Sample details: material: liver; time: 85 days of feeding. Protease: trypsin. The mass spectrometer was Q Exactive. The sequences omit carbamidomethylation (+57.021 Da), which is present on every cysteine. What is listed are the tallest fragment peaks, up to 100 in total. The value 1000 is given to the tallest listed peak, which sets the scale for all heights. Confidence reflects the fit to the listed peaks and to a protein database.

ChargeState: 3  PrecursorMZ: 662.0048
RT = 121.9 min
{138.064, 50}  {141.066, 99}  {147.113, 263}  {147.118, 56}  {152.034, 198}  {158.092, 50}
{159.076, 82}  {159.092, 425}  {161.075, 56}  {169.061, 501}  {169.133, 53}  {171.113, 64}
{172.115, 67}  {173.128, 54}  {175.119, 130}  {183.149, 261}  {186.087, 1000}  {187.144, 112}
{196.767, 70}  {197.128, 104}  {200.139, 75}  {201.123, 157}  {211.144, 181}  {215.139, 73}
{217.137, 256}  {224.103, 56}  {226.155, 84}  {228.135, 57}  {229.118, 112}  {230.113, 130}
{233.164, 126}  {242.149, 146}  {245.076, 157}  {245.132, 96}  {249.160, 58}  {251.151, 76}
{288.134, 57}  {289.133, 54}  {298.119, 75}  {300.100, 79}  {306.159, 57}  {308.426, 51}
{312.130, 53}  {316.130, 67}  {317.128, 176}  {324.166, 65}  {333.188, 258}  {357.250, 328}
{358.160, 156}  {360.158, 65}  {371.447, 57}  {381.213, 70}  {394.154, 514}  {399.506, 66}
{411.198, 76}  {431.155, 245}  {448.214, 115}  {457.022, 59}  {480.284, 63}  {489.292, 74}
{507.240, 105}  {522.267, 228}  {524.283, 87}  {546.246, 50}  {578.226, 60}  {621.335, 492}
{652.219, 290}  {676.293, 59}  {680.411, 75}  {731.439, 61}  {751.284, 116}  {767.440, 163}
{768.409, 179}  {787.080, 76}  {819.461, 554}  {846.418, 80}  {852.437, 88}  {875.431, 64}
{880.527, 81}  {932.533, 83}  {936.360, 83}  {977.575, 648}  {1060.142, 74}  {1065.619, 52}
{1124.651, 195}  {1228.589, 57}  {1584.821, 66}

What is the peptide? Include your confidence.
GQMIDEWFPLSSHVPLK (near certain)

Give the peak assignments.
147.113 → y1
158.092 → a2
159.092 → imm W
169.061 → b2-NH3
186.087 → b2
289.133 → a3
300.100 → b3-NH3
312.130 → internal SSH
317.128 → b3
324.166 → internal SHV
357.250 → y3
358.160 → internal IDE
360.158 → internal MID
411.198 → internal SSHV
431.155 → internal DEW
480.284 → y9-H2O^2+
489.292 → y9^2+
522.267 → internal PLSSH
578.226 → internal DEWF
621.335 → internal PLSSHV
680.411 → y6
767.440 → y7
880.527 → y8
977.575 → y9
1124.651 → y10

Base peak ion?
Peak m/z 186.087 -> b2: the first 2 residues (GQ), charge 1+.